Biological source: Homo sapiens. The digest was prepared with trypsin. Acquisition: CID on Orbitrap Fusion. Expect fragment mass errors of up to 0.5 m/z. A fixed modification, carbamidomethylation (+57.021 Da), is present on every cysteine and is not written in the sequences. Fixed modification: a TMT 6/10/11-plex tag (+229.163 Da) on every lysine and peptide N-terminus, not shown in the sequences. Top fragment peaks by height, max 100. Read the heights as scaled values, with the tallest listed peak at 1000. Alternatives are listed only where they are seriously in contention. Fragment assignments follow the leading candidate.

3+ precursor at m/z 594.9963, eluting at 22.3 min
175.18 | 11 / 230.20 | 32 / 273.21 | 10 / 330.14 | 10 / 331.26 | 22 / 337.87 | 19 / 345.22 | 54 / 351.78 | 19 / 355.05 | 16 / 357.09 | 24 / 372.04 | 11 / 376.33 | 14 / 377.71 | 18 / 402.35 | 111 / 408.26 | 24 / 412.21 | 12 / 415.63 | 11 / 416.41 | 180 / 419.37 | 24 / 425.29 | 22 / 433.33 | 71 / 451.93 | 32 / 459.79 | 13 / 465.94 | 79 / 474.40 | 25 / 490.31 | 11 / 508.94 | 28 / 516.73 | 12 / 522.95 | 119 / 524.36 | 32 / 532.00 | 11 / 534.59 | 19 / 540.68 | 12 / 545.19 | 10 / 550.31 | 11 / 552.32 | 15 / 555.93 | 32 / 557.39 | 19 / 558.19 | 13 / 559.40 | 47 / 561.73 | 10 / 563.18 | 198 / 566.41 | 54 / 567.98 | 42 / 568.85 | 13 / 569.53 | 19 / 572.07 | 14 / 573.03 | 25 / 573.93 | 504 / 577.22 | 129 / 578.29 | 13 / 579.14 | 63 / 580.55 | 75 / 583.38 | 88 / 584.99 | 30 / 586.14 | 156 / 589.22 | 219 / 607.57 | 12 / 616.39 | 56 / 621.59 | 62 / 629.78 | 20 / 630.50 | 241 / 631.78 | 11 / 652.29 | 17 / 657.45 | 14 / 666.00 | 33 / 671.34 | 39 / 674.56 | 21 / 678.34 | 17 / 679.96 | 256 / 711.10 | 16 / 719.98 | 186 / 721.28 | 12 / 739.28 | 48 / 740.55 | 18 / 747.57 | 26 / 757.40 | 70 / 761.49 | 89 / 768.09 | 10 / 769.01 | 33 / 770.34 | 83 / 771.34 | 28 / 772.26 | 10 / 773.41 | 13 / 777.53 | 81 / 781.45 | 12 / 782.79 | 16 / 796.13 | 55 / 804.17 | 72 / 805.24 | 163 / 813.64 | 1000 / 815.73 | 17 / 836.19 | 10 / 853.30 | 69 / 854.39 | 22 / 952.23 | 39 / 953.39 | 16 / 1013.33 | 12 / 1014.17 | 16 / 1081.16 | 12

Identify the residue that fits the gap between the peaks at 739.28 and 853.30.
The distance between the peaks is 114.02, which fits the residue mass of asparagine (N), 114.04.

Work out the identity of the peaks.
345.22 b_1; 408.26 y_3-17; 416.41 b_3^2+; 425.29 y_3; 465.94 b_4^2+; 522.95 b_5^2+; 524.36 y_4; 566.41 b_6^2+; 589.22 precursor-18^3+; 630.50 b_7^2+; 674.56 a_2; 679.96 b_8^2+; 719.98 y_10^2+; 739.28 y_6; 761.49 b_9^2+; 805.24 b_10^2+; 813.64 b_3-18; 853.30 y_7; 854.39 y_7 13C

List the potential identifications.
DKEVNSQVYSR - 99%

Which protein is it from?
Probable phospholipid-transporting ATPase IIA (ATP9A, O75110), residues 131 to 141.

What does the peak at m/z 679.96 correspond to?
The ion b_8^2+ gives the peak at m/z 679.96; it corresponds to the first 8 residues (DKEVNSQV), charge 2+.